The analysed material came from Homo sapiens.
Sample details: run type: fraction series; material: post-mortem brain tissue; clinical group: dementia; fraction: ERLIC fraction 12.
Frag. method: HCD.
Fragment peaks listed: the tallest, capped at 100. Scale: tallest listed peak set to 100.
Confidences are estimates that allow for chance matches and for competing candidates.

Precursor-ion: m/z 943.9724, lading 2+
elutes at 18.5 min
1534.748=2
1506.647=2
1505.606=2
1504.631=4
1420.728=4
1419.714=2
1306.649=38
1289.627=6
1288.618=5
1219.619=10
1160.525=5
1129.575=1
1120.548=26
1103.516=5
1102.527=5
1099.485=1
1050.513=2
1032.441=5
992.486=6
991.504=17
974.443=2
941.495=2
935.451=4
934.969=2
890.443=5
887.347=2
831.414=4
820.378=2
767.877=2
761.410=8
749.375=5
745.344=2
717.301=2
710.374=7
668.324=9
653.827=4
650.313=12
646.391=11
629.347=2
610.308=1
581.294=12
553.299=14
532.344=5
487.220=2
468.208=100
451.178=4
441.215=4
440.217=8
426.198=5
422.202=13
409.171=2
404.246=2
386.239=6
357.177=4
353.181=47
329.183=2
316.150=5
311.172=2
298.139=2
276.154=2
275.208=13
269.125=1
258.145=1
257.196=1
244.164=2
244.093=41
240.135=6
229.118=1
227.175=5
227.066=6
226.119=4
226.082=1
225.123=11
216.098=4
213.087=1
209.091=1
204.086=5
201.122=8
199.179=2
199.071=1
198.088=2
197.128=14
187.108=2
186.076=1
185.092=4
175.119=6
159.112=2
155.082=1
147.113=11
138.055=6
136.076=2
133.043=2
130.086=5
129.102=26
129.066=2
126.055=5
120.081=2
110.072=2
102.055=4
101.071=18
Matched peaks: 147.113 [y1], 275.208 [y2], 404.246 [y3], 532.344 [y4], 646.391 [y5], 761.410 [y6], 991.504 [y8], 1120.548 [y9], 1219.619 [y10], 610.308 [y10++], 1306.649 [y11], 653.827 [y11++], 1419.714 [y12], 710.374 [y12++], 1534.748 [y13], 767.877 [y13++], 225.123 [b2], 353.181 [b3], 468.208 [b4], 581.294 [b5], 668.324 [b6], 129.102 [y1-H2O], 130.086 [y1-NH3], 257.196 [y2-H2O], 386.239 [y3-H2O], 1102.527 [y9-H2O], 1103.516 [y9-NH3], 1288.618 [y11-H2O], 1289.627 [y11-NH3], 451.178 [b4-NH3], 650.313 [b6-H2O], 749.375 [b7-H2O], 197.128 [a2], 553.299 [a5], 934.969 [p-H2O++], 935.451 [p-NH3++], 159.112 [internal-SV-CO], 187.108 [internal-SV], 201.122 [internal-IS], 216.098 [internal-QD-CO], 229.118 [internal-DI], 240.135 [internal-KE-H2O], 244.093 [internal-QD], 258.145 [internal-KE], 298.139 [internal-DIS-H2O], 316.150 [internal-DIS], 357.177 [internal-IQD], 101.071 [immonium Q], 102.055 [immonium E]
Proposed sequence: (-17.03)-QIQDISVETEDNKEKK, 99%
Calculated monoisotopic mass: 1885.9269 Da; Precursor mass error: +1.8 ppm; Intensity explained: 78%; Bonds covered: 13 of 15; Measured neutral mass: 1885.930 Da; Stretches of unproven order: Q1-I2, T9-E10